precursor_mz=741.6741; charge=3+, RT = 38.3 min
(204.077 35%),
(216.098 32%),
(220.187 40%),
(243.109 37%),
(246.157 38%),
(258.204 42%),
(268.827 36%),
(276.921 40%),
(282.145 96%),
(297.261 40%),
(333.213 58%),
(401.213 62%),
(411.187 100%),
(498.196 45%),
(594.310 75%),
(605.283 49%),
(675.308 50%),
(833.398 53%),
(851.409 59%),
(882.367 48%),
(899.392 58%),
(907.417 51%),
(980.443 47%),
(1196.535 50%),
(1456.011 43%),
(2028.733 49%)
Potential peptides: {"(-17.03)-QAVEMKNDKSEEEQSSSSVK": 0.90}
Formula: C89H147N25O39S | Calculated monoisotopic mass: 2222.0009 Da | Explained intensity: 51% | Bond coverage: 8 of 19 | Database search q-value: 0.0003 | Protein match: Heterogeneous nuclear ribonucleoproteins C1/C2 (HNRNPC, P07910) | Organism: Homo sapiens | Observed mass: 2222.000 Da | Residues the ladder does not order: Q1-V3, M5-D8, S10-E11, E13-Q14, S18-K20
Peak identities:
(204.077 35%) (?),
(216.098 32%) (int QS),
(220.187 40%) (?),
(243.109 37%) (?),
(246.157 38%) (?),
(258.204 42%) (?),
(268.827 36%) (?),
(276.921 40%) (?),
(282.145 96%) (b3),
(297.261 40%) (?),
(333.213 58%) (y3),
(401.213 62%) (?),
(411.187 100%) (b4),
(498.196 45%) (?),
(594.310 75%) (y6),
(605.283 49%) (?),
(675.308 50%) (?),
(833.398 53%) (y8-H2O),
(851.409 59%) (y8),
(882.367 48%) (b8-NH3),
(899.392 58%) (b8),
(907.417 51%) (?),
(980.443 47%) (y9),
(1196.535 50%) (y11),
(1456.011 43%) (?),
(2028.733 49%) (?)

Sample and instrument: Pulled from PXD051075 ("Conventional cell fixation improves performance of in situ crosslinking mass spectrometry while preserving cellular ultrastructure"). The study covers Escherichia coli and Homo sapiens. Recorded for this sample: strain: A549; material: cells; treatment: 4% formaldehyde fixation + 0.1% Triton X-100 permeabilization; dose: 1 mM labeling reagent; time: 30 min labeling; medium: Ham's F-12K with 10% FBS. Proteins were digested with trypsin. Note that the data were acquired on Orbitrap Eclipse with HCD fragmentation.